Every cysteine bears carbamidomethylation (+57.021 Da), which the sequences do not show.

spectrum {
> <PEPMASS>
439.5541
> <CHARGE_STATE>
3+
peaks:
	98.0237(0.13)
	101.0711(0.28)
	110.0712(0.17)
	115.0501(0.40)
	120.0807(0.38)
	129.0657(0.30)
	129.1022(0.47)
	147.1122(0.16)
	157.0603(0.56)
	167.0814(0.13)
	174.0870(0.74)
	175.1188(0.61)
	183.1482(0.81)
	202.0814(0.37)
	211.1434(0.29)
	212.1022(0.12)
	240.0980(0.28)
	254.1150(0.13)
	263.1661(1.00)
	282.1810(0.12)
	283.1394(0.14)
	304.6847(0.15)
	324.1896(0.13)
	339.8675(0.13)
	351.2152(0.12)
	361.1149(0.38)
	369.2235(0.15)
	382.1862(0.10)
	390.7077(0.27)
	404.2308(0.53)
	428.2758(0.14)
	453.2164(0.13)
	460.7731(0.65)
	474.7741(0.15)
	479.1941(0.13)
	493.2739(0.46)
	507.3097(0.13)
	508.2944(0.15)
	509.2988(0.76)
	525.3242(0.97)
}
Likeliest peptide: NSPLAQT(+79.97)PPRR - confident, 99%
PTMs: phosphorylation on T7
Chemical formula: C52H90N19O19P
Monoisotopic mass: 1315.6398 Da
Mass error: +0.5 ppm
Assigned peaks: 101.0711 -> Imm-Q, 174.0870 -> a2, 175.1188 -> y1, 183.1482 -> internal PL-28, 202.0814 -> b2, 211.1434 -> internal PL, 263.1661 -> y4^2, 282.1810 -> internal PLA, 304.6847 -> y5-98^2, 351.2152 -> internal PPR, 404.2308 -> y7-98^2, 428.2758 -> y3, 453.2164 -> y7^2, 460.7731 -> y8-98^2, 507.3097 -> y4-18, 508.2944 -> y4-17, 509.2988 -> y9-98^2, 525.3242 -> y4

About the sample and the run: This sample is of Xenopus tropicalis origin. Recorded for this sample: material: whole embryo lysate, soluble fraction; genotype: wild type; treatment: uninjected control; time: stage 12. Measurements were performed with LTQ Orbitrap Elite as the instrument.